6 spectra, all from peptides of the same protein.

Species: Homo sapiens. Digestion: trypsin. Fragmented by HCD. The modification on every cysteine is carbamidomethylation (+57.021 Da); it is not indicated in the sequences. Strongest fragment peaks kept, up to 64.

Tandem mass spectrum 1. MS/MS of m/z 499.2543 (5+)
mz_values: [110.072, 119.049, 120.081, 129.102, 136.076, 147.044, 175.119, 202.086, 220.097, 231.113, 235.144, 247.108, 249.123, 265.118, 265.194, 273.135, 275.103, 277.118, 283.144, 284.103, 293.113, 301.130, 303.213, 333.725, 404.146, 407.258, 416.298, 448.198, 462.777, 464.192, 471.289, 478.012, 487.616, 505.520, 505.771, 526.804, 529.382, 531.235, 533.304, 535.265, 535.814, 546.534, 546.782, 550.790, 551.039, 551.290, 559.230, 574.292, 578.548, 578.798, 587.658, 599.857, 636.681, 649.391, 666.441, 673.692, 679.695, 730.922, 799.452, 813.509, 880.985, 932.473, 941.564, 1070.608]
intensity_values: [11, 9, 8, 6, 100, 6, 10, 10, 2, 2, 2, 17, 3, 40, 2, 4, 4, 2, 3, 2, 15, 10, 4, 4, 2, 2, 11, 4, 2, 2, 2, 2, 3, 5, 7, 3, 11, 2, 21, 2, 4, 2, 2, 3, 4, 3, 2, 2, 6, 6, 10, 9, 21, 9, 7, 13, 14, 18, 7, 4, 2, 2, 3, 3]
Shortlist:
- YEYEFYHYVKEQFHLLKR 0.99
Marked peaks:
H immonium: 110.072
F immonium: 120.081
Y immonium: 136.076
y1: 175.119
int EF-CO: 249.123
a2: 265.118
y4^2+: 265.194
int YH-CO: 273.135
b2-H2O: 275.103
int EF: 277.118
b2: 293.113
int YH: 301.130
y2: 303.213
y5^2+: 333.725
y6^2+: 407.258
y3: 416.298
int FYH: 448.198
y7-NH3^2+: 462.777
int YHY: 464.192
y7^2+: 471.289
y11^3+: 487.616
y8-H2O^2+: 526.804
y4: 529.382
y12^3+: 533.304
y8^2+: 535.814
y13^3+: 587.658
y9^2+: 599.857
y14^3+: 636.681
y10^2+: 649.391
y5: 666.441
y15^3+: 679.695
y11^2+: 730.922
y12^2+: 799.452
y6: 813.509
y13^2+: 880.985
y7: 941.564
y8: 1070.608

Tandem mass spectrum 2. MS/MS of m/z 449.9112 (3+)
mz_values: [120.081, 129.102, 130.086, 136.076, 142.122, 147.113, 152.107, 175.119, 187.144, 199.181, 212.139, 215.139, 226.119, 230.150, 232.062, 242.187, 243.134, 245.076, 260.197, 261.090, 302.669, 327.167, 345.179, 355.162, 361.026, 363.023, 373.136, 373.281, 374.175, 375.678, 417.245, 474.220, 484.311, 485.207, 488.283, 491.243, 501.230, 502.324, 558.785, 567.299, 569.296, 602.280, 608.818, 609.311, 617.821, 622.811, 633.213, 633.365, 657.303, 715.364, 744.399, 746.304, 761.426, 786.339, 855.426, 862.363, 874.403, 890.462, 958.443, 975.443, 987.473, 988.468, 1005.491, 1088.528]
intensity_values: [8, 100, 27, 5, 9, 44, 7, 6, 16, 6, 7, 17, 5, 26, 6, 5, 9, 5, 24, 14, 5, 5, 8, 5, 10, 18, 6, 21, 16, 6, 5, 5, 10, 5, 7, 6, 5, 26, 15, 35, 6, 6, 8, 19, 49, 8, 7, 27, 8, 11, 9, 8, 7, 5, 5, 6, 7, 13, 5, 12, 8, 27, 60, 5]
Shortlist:
- LTKN[Deamidated]EQMELIK 0.95
Marked peaks:
y1-H2O: 129.102
y1-NH3: 130.086
y1: 147.113
y3^2+: 187.144
int TK-H2O: 212.139
b2: 215.139
int TK: 230.150
y2-H2O: 242.187
int EL: 243.134
int N[Deamidated]E: 245.076
y2: 260.197
int ME: 261.090
int TKN[Deamidated]-H2O: 327.167
int TKN[Deamidated]: 345.179
int N[Deamidated]EQ: 373.136
y3: 373.281
int MEL: 374.175
int TKN[Deamidated]E: 474.220
y4-H2O: 484.311
int KN[Deamidated]EQ: 501.230
y4: 502.324
y9-NH3^2+: 558.785
y9^2+: 567.299
b5-H2O: 569.296
y10-H2O^2+: 608.818
y10-NH3^2+: 609.311
y10^2+: 617.821
y5: 633.365
b6: 715.364
y6-NH3: 744.399
y6: 761.426
y7: 890.462
b8: 975.443
y8-H2O: 987.473
y8-NH3: 988.468
y8: 1005.491
b9: 1088.528

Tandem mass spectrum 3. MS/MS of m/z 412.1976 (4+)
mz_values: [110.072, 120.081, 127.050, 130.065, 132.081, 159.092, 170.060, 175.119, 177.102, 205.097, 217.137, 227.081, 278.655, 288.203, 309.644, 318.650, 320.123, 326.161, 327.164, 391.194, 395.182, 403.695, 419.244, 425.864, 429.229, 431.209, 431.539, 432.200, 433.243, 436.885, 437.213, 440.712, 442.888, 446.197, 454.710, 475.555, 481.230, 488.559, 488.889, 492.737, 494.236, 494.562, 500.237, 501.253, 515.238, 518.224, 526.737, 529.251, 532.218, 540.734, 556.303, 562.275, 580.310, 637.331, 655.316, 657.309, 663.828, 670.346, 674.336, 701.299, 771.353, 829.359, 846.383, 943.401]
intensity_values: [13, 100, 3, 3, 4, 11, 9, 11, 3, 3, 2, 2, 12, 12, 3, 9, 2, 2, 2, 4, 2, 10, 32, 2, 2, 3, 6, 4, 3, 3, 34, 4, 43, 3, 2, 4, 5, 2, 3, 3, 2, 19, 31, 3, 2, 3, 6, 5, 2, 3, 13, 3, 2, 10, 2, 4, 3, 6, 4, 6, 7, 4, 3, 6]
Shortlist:
- FGDWRGEQNHMIR 0.99
Marked peaks:
H immonium: 110.072
F immonium: 120.081
W immonium: 159.092
y1: 175.119
a2: 177.102
b2: 205.097
y4^2+: 278.655
y2: 288.203
b3: 320.123
y5-NH3^2+: 327.164
y6-NH3^2+: 391.194
y3: 419.244
y10^3+: 442.888
y11^3+: 481.230
y8^2+: 492.737
y12^3+: 500.237
int GDWR: 515.238
int WRGE: 529.251
y4: 556.303
y9-NH3^2+: 562.275
y10-NH3^2+: 655.316
y10^2+: 663.828
y5: 670.346

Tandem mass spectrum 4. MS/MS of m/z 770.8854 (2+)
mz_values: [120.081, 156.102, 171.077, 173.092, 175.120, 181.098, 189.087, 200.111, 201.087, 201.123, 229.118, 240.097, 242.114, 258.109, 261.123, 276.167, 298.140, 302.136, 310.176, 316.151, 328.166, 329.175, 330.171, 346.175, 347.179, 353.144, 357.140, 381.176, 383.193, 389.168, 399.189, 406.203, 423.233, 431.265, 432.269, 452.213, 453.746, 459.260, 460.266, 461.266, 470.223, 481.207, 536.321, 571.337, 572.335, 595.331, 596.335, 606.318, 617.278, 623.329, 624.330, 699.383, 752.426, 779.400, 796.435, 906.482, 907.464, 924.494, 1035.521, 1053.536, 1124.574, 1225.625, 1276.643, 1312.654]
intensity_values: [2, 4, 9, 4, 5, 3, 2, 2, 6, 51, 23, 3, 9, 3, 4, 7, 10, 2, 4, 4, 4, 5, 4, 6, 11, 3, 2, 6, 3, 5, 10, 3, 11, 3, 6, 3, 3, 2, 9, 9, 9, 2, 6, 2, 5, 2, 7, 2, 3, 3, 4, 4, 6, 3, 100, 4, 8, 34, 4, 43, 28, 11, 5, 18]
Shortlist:
- N[Deamidated]ISTAEQPYLFTR 0.99
Marked peaks:
F immonium: 120.081
int ST-H2O: 171.077
int TA: 173.092
y1: 175.120
int ST: 189.087
int AE: 201.087
a2: 201.123
b2: 229.118
int EQ-H2O: 240.097
int EQ: 258.109
int PY: 261.123
y2: 276.167
b3-H2O: 298.140
int TAE: 302.136
b3: 316.151
int STAE: 389.168
b4-H2O: 399.189
y3: 423.233
y7-H2O^2+: 453.746
b5-H2O: 470.223
y4: 536.321
b6: 617.278
y5: 699.383
y6: 796.435
y7-H2O: 906.482
y7-NH3: 907.464
y7: 924.494
y8-H2O: 1035.521
y8: 1053.536
y9: 1124.574
y10: 1225.625
y11: 1312.654

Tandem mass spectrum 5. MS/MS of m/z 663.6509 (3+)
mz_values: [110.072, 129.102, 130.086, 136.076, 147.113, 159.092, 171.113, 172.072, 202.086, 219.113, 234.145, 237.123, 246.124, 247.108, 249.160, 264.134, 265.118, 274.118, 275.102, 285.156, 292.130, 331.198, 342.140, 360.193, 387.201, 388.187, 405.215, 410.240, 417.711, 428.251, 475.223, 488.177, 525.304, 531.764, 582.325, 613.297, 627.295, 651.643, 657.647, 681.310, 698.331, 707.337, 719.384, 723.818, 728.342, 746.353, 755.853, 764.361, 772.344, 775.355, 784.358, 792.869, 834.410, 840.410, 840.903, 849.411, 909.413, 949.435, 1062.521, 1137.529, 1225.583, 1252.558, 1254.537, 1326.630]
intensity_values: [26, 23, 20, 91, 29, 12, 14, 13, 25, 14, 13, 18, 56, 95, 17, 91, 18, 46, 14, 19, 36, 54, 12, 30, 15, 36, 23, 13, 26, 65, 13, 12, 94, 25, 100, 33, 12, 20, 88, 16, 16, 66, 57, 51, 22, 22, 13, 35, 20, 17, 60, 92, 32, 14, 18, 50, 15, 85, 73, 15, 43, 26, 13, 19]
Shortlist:
- QYLGNSTYLDDHGPPPSK 0.99
Marked peaks:
H immonium: 110.072
y1-H2O: 129.102
y1-NH3: 130.086
Y immonium: 136.076
y1: 147.113
int LG: 171.113
int GN: 172.072
y2: 234.145
int TY-CO: 237.123
int TY-H2O: 247.108
a2: 264.134
int TY: 265.118
b2-H2O: 274.118
b2-NH3: 275.102
int LGN: 285.156
b2: 292.130
y3: 331.198
y7^2+: 360.193
b3-H2O: 387.201
b3-NH3: 388.187
b3: 405.215
y4-H2O: 410.240
y8^2+: 417.711
y4: 428.251
y9^2+: 475.223
y5: 525.304
y10^2+: 531.764
y6: 582.325
y11^2+: 613.297
precursor-H2O^3+: 657.647
y13-H2O^2+: 698.331
y13^2+: 707.337
y7: 719.384
b13-H2O^2+: 723.818
b7-H2O: 746.353
b7: 764.361
b14-H2O^2+: 772.344
y15-NH3^2+: 784.358
y15^2+: 792.869
y8: 834.410
y16-H2O^2+: 840.410
y16-NH3^2+: 840.903
y16^2+: 849.411
b8-H2O: 909.413
y9: 949.435
y10: 1062.521
b10-H2O: 1137.529
y11: 1225.583
b11-H2O: 1252.558
y12: 1326.630

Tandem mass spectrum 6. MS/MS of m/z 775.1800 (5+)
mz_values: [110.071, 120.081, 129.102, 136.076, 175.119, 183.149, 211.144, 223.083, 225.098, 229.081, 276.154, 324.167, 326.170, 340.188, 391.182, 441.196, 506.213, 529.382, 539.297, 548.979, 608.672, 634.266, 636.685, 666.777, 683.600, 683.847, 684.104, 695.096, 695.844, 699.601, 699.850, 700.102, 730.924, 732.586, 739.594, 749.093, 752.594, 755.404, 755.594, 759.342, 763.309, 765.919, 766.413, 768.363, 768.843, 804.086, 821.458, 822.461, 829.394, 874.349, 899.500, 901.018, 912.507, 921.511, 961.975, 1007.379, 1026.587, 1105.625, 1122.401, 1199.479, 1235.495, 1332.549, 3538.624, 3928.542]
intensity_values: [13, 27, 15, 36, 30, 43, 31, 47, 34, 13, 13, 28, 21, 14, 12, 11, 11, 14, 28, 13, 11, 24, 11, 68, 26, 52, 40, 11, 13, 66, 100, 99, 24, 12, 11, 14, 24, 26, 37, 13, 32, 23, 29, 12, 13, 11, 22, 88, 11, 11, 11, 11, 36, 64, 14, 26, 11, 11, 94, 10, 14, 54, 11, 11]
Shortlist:
- SHVSKPPLRPHFFIPTPLETEEPIDDEEQDDEK 0.99
Marked peaks:
H immonium: 110.071
F immonium: 120.081
y1-H2O: 129.102
int PL-CO: 183.149
int PL: 211.144
b2: 225.098
y2: 276.154
b3: 324.167
int PID: 326.170
int PLE: 340.188
y3: 391.182
int PIDD: 441.196
y4: 506.213
b5: 539.297
y5: 634.266
y11^2+: 666.777
y6: 763.309
b13^2+: 765.919
b14^2+: 822.461
y7-H2O: 874.349
b16-H2O^2+: 912.507
b16^2+: 921.511
y8: 1007.379
b18^2+: 1026.587
y9: 1122.401
y10: 1235.495
y11: 1332.549

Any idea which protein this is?
Uronyl 2-sulfotransferase (UST, Q9Y2C2).

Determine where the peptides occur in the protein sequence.
QYLGNSTYLDDHGPPPSK (80-97), LTKNEQMELIK (144-154), NISTAEQPYLFTR (155-167), FGDWRGEQNHMIR (204-216), YEYEFYHYVKEQFHLLKR (343-360), SHVSKPPLRPHFFIPTPLETEEPIDDEEQDDEK (366-398).

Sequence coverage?
A total of 106 of 406 residues (26%).